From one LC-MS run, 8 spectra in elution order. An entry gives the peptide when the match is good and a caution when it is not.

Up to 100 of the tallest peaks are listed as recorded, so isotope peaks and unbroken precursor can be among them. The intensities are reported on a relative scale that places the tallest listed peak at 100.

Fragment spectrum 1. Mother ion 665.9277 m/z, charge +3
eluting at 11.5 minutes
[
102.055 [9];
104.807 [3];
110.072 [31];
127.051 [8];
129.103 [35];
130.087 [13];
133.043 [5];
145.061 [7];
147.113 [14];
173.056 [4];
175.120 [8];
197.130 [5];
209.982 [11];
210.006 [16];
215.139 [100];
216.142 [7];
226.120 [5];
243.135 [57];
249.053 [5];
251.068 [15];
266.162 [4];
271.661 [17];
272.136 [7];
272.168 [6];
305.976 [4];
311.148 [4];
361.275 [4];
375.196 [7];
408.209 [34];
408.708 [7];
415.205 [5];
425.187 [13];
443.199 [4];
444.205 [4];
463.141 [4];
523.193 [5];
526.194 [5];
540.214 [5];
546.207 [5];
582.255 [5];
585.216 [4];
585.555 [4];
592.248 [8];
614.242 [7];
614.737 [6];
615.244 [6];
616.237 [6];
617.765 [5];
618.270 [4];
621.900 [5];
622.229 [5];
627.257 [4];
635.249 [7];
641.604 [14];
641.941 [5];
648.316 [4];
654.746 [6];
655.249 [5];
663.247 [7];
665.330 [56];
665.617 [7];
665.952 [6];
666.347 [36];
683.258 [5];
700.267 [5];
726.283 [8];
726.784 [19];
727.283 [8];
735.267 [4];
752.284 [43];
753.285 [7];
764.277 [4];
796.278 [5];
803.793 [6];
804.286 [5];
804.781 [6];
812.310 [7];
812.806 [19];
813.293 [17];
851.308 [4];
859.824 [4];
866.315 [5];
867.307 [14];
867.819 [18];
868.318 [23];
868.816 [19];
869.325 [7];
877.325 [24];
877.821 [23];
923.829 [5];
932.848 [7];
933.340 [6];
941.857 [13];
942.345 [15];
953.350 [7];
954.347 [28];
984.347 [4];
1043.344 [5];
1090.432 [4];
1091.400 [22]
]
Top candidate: LEEGDSHHHSN(+0.98)C(+57.02)GC(+57.02)GGNK
Assignment confidence: 99%
Theoretical neutral mass: 1994.7595 Da
Share of listed intensity explained: 53%
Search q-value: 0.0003
Interpreted peaks: 102.06 (Imm-E); 110.07 (Imm-H); 129.10 (y1-H2O); 130.09 (y1-NH3); 133.04 (Imm-C(cam)); 145.06 (internal-GD-CO); 147.11 (y1); 173.06 (internal-GD); 215.14 (a2); 216.14 (a2 13C); 243.14 (b2); 375.20 (y4); 546.21 (y10++); 585.22 (y16+++); 585.56 (y16+++ 13C); 592.25 (y6); 614.24 (b11-NH3++); 683.26 (y12++); 726.78 (y13++); 727.28 (y13++ 13C); 735.27 (y7-NH3); 752.28 (y7); 753.29 (y7 13C); 803.79 (y15-H2O++); 812.81 (y15++); 867.31 (y8); 868.32 (b16++); 868.82 (b16++ 13C); 869.33 (b16++ 13C2); 877.33 (y16++); 877.82 (y16++ 13C); 932.85 (y17-H2O++); 941.86 (y17++); 954.35 (y9); 1091.40 (y10)

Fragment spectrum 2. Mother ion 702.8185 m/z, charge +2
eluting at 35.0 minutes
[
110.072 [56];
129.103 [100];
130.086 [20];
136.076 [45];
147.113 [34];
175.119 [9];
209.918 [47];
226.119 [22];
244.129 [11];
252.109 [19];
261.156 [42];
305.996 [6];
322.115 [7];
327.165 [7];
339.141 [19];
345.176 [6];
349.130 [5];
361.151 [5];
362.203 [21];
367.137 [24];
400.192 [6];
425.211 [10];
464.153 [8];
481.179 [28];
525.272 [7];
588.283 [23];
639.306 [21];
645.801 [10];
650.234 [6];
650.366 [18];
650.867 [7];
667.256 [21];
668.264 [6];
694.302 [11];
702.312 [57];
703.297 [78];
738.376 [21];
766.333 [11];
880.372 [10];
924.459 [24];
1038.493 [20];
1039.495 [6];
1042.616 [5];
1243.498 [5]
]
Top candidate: NN(+0.98)HNWVNYTNK
Assignment confidence: 65%
Other contenders: N(+0.98)NHNWVNYTNK (30%)
Same sequence; the site is what is uncertain.
Interpreted peaks, assuming the first: 110.07 (Imm-H); 129.10 (y1-H2O); 130.09 (y1-NH3); 136.08 (Imm-Y); 147.11 (y1); 244.13 (y2-NH3); 252.11 (internal-HN); 261.16 (y2); 339.14 (a3); 345.18 (y3-NH3); 349.13 (b3-H2O); 362.20 (y3); 367.14 (b3); 464.15 (b4-NH3); 481.18 (b4); 525.27 (y4); 588.28 (y9++); 639.31 (y5); 645.80 (y10++); 650.23 (b5-NH3); 667.26 (b5); 668.26 (b5 13C); 694.30 (p-NH3++); 738.38 (y6); 766.33 (b6); 880.37 (b7); 924.46 (y7); 1038.49 (y8); 1039.50 (y8 13C)

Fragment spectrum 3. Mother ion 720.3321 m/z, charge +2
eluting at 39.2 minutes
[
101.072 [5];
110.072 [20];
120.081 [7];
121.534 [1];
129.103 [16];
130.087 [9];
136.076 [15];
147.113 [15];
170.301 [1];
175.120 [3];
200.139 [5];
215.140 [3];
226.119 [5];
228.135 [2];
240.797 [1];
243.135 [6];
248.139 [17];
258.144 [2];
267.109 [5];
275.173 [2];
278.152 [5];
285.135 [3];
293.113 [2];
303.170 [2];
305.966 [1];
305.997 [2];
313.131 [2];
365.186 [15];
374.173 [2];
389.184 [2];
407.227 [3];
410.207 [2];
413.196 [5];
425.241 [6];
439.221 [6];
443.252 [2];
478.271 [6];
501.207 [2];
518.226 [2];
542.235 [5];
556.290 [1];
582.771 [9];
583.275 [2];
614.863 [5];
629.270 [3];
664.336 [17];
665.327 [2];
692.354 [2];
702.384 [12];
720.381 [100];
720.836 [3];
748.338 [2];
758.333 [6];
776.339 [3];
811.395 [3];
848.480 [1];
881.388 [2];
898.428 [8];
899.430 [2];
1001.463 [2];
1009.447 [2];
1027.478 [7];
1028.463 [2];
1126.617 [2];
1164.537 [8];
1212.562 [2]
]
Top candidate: (+57.02)-AFHESFPQYEK
Assignment confidence: 70%
Other contenders: something unlisted (30%)
Interpreted peaks: 101.07 (a1); 110.07 (Imm-H); 120.08 (Imm-F); 129.10 (y1-H2O); 130.09 (y1-NH3); 136.08 (Imm-Y); 147.11 (y1); 226.12 (internal-PQ); 248.14 (a2); 258.14 (y2-H2O); 267.11 (internal-HE); 285.14 (internal-FH); 293.11 (internal-YE); 389.18 (internal-PQY); 413.20 (b3); 439.22 (y3); 518.23 (internal-PQYE); 542.24 (b4); 582.77 (y9++); 583.28 (y9++ 13C); 629.27 (b5); 664.34 (y5); 758.33 (b6-H2O); 776.34 (b6); 811.40 (y6); 898.43 (y7); 899.43 (y7 13C); 1001.46 (b8); 1027.48 (y8); 1164.54 (y9)

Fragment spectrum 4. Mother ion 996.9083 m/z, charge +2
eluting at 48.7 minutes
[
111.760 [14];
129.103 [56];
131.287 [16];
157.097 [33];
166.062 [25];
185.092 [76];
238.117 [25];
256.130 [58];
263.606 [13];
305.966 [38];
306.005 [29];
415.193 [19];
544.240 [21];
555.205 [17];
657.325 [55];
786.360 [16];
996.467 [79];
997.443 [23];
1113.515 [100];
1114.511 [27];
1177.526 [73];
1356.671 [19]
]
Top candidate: SPASDDENPM(+15.99)FELEN(-17.03)GNK
Assignment confidence: 20%
Other contenders: SPASDDENPM(+15.99)FELENGN(-17.03)K (20%); something unlisted (60%)
Same sequence; the site is what is uncertain.
Interpreted peaks, assuming the first: 129.10 (y1-H2O); 157.10 (a2); 185.09 (b2); 238.12 (b3-H2O); 256.13 (b3); 415.19 (y4); 544.24 (y5); 555.21 (b6-H2O); 657.33 (y6); 786.36 (y7); 1113.52 (y10-CH4SO); 1114.51 (y10-CH4SO 13C); 1177.53 (y10)

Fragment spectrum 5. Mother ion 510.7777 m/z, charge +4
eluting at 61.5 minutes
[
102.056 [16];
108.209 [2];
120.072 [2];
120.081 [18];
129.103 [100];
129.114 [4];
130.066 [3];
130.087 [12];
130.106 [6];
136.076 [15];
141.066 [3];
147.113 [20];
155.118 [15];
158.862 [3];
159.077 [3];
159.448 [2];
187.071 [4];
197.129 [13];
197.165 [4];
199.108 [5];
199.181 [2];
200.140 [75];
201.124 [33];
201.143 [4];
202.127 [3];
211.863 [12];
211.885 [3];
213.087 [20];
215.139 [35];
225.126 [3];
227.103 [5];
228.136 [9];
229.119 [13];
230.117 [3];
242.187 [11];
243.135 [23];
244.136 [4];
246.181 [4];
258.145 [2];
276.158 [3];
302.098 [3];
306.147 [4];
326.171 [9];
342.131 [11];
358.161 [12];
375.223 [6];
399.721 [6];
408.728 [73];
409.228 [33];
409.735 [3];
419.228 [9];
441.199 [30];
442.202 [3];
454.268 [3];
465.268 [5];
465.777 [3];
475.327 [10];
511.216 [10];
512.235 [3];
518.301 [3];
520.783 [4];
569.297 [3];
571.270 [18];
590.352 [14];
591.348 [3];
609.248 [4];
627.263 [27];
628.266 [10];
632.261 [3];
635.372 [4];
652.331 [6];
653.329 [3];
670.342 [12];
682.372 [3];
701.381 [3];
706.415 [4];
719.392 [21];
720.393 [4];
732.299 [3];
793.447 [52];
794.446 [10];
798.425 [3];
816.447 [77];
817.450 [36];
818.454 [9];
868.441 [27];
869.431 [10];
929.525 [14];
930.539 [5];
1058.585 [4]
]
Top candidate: LKPDLDADIELPEDTKVK as its M+1 isotope
Assignment confidence: 99%
Theoretical neutral mass: 2038.0834 Da
Share of listed intensity explained: 56%
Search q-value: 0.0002
Interpreted peaks: 102.06 (Imm-E); 129.10 (y1-H2O); 130.09 (y1-NH3); 147.11 (y1); 242.19 (b2); 246.18 (y2); 302.10 (internal-DAD); 326.17 (internal-PDL); 342.13 (internal-PED); 358.16 (internal-DIE); 399.72 (y7-H2O++); 408.73 (y7++); 409.23 (y7++ 13C); 441.20 (internal-PDLD); 442.20 (internal-PDLD 13C); 454.27 (b4); 465.27 (y8++); 475.33 (y4); 512.24 (internal-PDLDA); 520.78 (y9-H2O++); 571.27 (internal-PEDTK); 590.35 (y5); 627.26 (internal-PDLDAD); 628.27 (internal-PDLDAD 13C); 670.34 (internal-PEDTKV); 682.37 (b6); 701.38 (y6-H2O); 719.39 (y6); 720.39 (y6 13C); 816.45 (y7); 817.45 (y7 13C); 818.45 (y7 13C2); 868.44 (b8); 929.53 (y8); 1058.59 (y9)

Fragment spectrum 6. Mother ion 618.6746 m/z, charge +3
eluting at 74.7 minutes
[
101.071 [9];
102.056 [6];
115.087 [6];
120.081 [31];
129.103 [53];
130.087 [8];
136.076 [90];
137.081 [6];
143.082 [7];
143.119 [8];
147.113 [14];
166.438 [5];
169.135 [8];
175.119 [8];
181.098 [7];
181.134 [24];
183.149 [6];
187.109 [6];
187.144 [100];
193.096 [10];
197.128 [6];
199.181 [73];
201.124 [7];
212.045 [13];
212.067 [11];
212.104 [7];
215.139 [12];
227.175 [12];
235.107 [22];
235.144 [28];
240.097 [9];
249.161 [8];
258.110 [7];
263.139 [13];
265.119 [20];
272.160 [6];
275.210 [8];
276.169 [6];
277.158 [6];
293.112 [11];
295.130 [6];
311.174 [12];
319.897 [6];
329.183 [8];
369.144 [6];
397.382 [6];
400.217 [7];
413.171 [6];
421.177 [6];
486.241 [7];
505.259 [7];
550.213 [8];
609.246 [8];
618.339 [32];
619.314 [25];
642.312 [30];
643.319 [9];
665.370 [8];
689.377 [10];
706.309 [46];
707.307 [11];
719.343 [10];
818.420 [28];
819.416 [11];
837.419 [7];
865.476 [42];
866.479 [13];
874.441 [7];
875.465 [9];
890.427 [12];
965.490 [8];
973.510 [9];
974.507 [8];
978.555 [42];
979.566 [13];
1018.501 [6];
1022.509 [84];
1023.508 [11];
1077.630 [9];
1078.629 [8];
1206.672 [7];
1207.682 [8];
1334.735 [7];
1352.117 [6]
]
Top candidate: ILYEQEVISLDQFKK as its M+1 isotope
Assignment confidence: 99%
Theoretical neutral mass: 1851.9982 Da
Share of listed intensity explained: 39%
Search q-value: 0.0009
Interpreted peaks: 101.07 (Imm-Q); 102.06 (Imm-E); 120.08 (Imm-F); 129.10 (y1-H2O); 130.09 (y1-NH3); 136.08 (Imm-Y); 137.08 (Imm-Y 13C); 147.11 (y1); 199.18 (a2); 227.18 (b2); 275.21 (y2); 550.21 (internal-YEQE); 618.34 (p+++); 665.37 (y5); 865.48 (y7); 866.48 (y7 13C); 875.47 (b7); 978.56 (y8); 979.57 (y8 13C); 1077.63 (y9); 1078.63 (y9 13C); 1206.67 (y10); 1207.68 (y10 13C); 1334.74 (y11)

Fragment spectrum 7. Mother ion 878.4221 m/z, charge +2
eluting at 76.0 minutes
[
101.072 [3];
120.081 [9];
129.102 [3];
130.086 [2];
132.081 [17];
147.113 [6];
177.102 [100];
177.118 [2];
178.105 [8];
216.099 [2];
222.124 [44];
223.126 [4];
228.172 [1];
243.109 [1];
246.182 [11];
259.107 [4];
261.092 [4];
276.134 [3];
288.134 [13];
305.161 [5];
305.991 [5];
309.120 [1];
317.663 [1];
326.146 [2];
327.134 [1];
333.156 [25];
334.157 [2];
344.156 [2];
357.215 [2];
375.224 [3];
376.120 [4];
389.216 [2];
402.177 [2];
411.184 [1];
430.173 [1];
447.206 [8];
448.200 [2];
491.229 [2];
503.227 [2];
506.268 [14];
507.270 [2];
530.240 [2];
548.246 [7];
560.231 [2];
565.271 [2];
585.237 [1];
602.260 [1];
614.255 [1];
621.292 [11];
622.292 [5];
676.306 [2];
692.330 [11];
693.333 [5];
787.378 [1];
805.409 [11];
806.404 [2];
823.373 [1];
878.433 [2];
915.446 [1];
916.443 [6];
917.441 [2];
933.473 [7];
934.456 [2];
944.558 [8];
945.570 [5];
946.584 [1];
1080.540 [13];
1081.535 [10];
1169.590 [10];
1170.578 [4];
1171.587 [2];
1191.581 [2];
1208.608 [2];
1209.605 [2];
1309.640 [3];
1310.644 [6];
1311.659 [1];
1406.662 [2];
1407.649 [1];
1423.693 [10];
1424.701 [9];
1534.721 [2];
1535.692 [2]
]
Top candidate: (+57.02)-FQNTQFQLADMEVK
Assignment confidence: 70%
Other contenders: something unlisted (30%)
Interpreted peaks: 101.07 (Imm-Q); 120.08 (Imm-F); 129.10 (y1-H2O); 130.09 (y1-NH3); 147.11 (y1); 177.10 (a1); 178.11 (a1 13C); 216.10 (internal-NT); 228.17 (y2-H2O); 243.11 (internal-QN); 246.18 (y2); 261.09 (internal-ME); 276.13 (internal-QF); 305.16 (a2); 326.15 (internal-QNT-H2O); 333.16 (b2); 334.16 (b2 13C); 344.16 (internal-QNT); 357.22 (y3-H2O); 375.22 (y3); 376.12 (internal-DME); 389.22 (internal-FQL); 430.17 (b3-NH3); 491.23 (internal-NTQF); 506.27 (y4); 507.27 (y4 13C); 530.24 (b4-H2O); 548.25 (b4); 621.29 (y5); 622.29 (y5 13C); 676.31 (b5); 692.33 (y6); 693.33 (y6 13C); 805.41 (y7); 823.37 (b6); 916.44 (y8-NH3); 917.44 (y8-NH3 13C); 933.47 (y8); 1080.54 (y9); 1081.54 (y9 13C); 1191.58 (y10-NH3); 1208.61 (y10); 1209.61 (y10 13C); 1309.64 (y11); 1406.66 (y12-NH3); 1423.69 (y12); 1424.70 (y12 13C); 1534.72 (y13-NH3)

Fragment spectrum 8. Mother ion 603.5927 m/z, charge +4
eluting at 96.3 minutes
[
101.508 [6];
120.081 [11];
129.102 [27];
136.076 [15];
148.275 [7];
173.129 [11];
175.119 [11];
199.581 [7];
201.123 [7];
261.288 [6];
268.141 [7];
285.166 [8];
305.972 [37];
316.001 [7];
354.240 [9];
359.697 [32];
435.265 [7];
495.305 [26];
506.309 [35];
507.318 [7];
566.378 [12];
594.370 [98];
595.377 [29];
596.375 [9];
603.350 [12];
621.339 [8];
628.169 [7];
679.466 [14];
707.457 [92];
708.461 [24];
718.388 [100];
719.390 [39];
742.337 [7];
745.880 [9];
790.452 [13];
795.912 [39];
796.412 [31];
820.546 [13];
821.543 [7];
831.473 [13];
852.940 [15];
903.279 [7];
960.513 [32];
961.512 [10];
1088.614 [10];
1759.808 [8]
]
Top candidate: QRPIVIITSNAEKELPDAFLR as its M+1 isotope
Assignment confidence: 98%
Theoretical neutral mass: 2409.3380 Da
Share of listed intensity explained: 77%
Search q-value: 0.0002
Interpreted peaks: 120.08 (Imm-F); 175.12 (y1); 268.14 (b2-NH3); 285.17 (b2); 359.70 (y6++); 435.27 (y3); 495.31 (b4); 506.31 (y4); 566.38 (a5); 594.37 (b5); 595.38 (b5 13C); 596.38 (b5 13C2); 621.34 (y5); 679.47 (a6); 707.46 (b6); 708.46 (b6 13C); 718.39 (y6); 719.39 (y6 13C); 790.45 (b14++); 795.91 (y14++); 796.41 (y14++ 13C); 820.55 (b7); 821.54 (b7 13C); 831.47 (y7); 960.51 (y8); 961.51 (y8 13C); 1088.61 (y9)

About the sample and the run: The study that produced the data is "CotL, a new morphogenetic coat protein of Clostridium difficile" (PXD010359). The sample is from Clostridioides difficile 630. Spore protein pellets in 8 M urea/100 mM NH4HCO3, sonicated, reduced (TCEP), alkylated (iodoacetamide), digested with Lys-C then trypsin, C18 desalted; nLC-1000 coupled to Q Exactive HF, DDA. Conditions of this sample: strain: 630; material: spores; extract: total spore proteins, urea 8 M. Enzymatic digestion was performed using trypsin. The spectra come from Q Exactive HF, and fragmentation was by HCD.